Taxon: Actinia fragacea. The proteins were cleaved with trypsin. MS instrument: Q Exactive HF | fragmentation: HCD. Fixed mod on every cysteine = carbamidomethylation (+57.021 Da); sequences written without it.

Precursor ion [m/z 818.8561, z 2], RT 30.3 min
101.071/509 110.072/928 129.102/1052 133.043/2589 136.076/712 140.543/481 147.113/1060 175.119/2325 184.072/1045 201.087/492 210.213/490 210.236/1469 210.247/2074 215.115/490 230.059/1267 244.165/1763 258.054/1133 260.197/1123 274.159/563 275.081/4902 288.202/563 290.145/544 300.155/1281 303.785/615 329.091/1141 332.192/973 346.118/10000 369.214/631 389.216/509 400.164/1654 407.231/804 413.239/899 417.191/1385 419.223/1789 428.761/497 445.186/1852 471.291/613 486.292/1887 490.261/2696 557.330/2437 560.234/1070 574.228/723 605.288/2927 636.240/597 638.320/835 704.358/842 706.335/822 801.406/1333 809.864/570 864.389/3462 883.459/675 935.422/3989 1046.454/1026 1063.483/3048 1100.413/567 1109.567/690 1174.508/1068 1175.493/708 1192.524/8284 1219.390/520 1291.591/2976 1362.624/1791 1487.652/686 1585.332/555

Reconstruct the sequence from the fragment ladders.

In neutral form, the 2+ precursor at m/z 818.8561 has a mass of 1635.698 Da.

y series, C-terminal end first, starting from the mass of water plus a proton (19.018):
y1 175.119: +156.101 = R
y2 290.145: +115.026 = D
y3 389.216: +99.071 = V
y4 490.261: +101.045 = T
y5 605.288: +115.027 = D
y6 704.358: +99.070 = V
y7 864.389: +160.031 = C(+57.02)
y8 935.422: +71.033 = A
y9 1063.483: +128.061 = Q
y10 1192.524: +129.041 = E
y11 1291.591: +99.067 = V
y12 1362.624: +71.033 = A
Final y -> MH+: 274.08 = perhaps C(+57.02) + N (order unknown)

With a proton (1.007) as the starting point, the b ladder from the N-terminus reads:
b2 275.081: +274.074 = perhaps C(+57.02) + N (order unknown)
b3 346.118: +71.037 = A
b4 445.186: +99.068 = V
b5 574.228: +129.042 = E

Together the steps give [274.074]AVEQACVDTVDR, with each open stretch written as its mass.

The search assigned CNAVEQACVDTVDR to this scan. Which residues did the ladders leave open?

274.074 = C[+57.0215]N (calculated 274.074)
Its calculated mass is 1635.698 Da, and the precursor gives 1635.698.

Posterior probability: 99%
What each peak is: 346.118 [b3], 1192.524 [y10], 275.081 [b2], 935.422 [y8], 864.389 [y7], 1063.483 [y9], 1291.591 [y11], 605.288 [y5], 490.261 [y4], 133.043 [a1], 175.119 [y1], 445.186 [b4], 1362.624 [y12], 417.191 [a4], 300.155 [internal AVE], 329.091 [b3-NH3], 258.054 [b2-NH3], 1174.508 [y10-H2O], 1046.454 [y9-NH3], 704.358 [y6], 574.228 [b5], 1175.493 [y10-NH3], 290.145 [y2], 101.071 [imm Q], 389.216 [y3]